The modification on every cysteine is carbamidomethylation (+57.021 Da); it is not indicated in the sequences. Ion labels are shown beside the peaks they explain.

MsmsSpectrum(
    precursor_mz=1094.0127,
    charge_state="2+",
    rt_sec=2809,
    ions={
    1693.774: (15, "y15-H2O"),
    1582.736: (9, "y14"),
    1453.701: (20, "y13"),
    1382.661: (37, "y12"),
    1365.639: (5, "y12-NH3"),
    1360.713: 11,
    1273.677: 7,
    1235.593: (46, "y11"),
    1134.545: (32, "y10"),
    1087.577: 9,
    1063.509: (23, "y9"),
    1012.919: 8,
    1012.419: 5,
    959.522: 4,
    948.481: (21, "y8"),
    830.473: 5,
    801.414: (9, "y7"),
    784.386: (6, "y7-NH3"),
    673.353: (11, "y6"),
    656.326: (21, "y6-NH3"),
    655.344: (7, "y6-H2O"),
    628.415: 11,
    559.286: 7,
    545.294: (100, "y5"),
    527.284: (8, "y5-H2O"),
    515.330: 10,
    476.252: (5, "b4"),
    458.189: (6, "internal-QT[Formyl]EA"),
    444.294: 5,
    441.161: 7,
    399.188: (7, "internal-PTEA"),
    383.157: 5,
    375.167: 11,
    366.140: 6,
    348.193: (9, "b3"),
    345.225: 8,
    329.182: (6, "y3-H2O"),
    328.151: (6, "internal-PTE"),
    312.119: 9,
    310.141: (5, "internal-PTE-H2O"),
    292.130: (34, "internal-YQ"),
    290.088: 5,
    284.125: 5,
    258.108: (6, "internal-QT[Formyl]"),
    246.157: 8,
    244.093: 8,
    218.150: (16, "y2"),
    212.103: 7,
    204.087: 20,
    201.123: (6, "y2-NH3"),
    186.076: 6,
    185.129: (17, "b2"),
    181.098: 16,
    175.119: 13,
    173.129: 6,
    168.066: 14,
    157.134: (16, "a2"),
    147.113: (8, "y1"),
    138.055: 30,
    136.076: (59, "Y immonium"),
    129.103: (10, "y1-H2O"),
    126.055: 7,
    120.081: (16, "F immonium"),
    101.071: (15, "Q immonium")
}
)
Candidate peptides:
1. ALYQT[Formyl]EAFTADFQQPTEAK [highly likely, 90%]
Mods: formylation on T5; Theoretical neutral mass: 2186.0168 Da; Source protein: Serine protease inhibitor A3K (Serpina3k, P07759); Residues: 158-176; Species: Mus musculus; Neutral mass: 2186.011 Da

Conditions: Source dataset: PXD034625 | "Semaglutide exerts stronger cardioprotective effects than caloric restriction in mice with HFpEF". Species sampled: Mus musculus. Aged female mice were fed a high-fat diet with angiotensin II infusion to model HFpEF, then treated with semaglutide, vehicle or pair feeding, and compared with chow controls. Left ventricle and plasma proteomes were measured. Protease used: trypsin. Frag. method: HCD.